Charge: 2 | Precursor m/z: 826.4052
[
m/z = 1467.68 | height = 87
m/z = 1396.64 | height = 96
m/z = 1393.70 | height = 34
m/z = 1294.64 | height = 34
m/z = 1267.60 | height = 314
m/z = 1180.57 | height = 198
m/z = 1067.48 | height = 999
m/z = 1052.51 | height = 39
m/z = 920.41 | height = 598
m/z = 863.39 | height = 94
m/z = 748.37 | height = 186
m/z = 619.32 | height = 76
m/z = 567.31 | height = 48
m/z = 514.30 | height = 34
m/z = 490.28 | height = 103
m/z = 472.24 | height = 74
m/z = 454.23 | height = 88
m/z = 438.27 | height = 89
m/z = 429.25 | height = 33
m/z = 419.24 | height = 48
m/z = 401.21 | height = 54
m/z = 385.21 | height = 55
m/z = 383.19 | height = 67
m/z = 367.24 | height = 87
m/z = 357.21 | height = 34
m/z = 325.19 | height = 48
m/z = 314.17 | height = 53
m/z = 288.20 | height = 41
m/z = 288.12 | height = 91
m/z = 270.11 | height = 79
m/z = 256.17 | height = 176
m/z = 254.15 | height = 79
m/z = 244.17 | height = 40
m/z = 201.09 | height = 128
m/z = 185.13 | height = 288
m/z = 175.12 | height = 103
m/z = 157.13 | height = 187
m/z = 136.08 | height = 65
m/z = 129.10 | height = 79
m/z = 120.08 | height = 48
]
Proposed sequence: ALAESIFGDEEAMIR
Estimated confidence: 0.99
Close rivals: -
Modifications: none
Chemical formula: C71H114N18O25S
Calculated mass: 1650.7923 Da
Backbone bonds with an ion: 13 of 14
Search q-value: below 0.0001
From protein: ClpC (BATR1942_19040, A0ABN3ZFB9)
Species: Bacillus atrophaeus
Fragment annotation:
175.12	y1
288.20	y2
419.24	y3
490.28	y4
619.32	y5
748.37	y6
863.39	y7
920.41	y8
1067.48	y9
1180.57	y10
1267.60	y11
1396.64	y12
1467.68	y13
185.13	b2
256.17	b3
385.21	b4
472.24	b5
454.23	b5-H2O
567.31	b6-H2O
157.13	a2
357.21	a4
201.09	internal-AE
270.11	internal-AES-H2O
288.12	internal-AES
314.17	internal-LAE
120.08	imm(F)

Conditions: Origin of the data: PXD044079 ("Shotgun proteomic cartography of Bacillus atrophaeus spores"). Origin (species): Bacillus atrophaeus ATCC 9372. The sample: strain: ATCC 9372; material: spores; extract: SDS-PAGE single band, trypsin digest. Proteolysis: trypsin. Data were collected on Q Exactive HF.